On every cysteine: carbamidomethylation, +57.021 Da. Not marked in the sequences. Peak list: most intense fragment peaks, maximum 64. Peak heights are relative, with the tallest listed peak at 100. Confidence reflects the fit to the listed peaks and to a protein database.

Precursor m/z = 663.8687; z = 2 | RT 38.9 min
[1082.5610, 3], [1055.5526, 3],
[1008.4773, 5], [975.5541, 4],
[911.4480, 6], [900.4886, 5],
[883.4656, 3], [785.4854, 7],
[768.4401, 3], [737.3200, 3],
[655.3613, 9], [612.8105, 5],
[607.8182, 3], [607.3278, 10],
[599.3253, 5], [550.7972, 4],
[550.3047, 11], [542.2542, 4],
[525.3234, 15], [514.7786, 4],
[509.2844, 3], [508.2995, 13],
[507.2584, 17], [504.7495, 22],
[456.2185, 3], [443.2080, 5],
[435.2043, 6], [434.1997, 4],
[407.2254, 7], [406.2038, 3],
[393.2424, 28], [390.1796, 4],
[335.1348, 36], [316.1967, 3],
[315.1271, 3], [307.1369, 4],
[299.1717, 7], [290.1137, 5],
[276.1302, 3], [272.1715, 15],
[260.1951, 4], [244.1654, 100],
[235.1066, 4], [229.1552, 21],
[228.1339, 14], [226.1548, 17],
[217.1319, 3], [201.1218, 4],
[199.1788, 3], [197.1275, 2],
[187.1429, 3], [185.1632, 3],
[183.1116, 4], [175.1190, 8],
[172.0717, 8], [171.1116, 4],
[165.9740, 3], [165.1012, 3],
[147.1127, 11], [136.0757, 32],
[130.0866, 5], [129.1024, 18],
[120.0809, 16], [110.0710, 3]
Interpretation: LNAQDFIPRPR
Posterior probability: 0.99
Next best: none close
Molecular formula: C59H95N19O16
Error: +1.8 ppm
Protein match: Uncharacterized protein (PSYICH_LOCUS6839, A0A9P0CX45)
Species: Psylliodes chrysocephalus
Matched peaks: 175.12 is y1; 272.17 is y2; 525.32 is y4; 785.49 is y6; 393.24 is y6++; 900.49 is y7; 514.78 is y8++; 550.30 is y9++; 607.33 is y10++; 228.13 is b2; 299.17 is b3; 542.25 is b5; 1055.55 is b9; 508.30 is y4-NH3; 768.44 is y6-NH3; 883.47 is y7-NH3; 1082.56 is y9-NH3; 655.36 is p-NH3++; 315.13 is int(AQD); 120.08 is immonium F

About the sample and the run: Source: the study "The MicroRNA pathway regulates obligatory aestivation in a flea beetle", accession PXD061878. Taxonomy: Psylliodes chrysocephalus. Conditions of this sample: material: whole body, adult females (pool of 4). Proteolysis was carried out with trypsin. Acquisition: HCD on Q Exactive.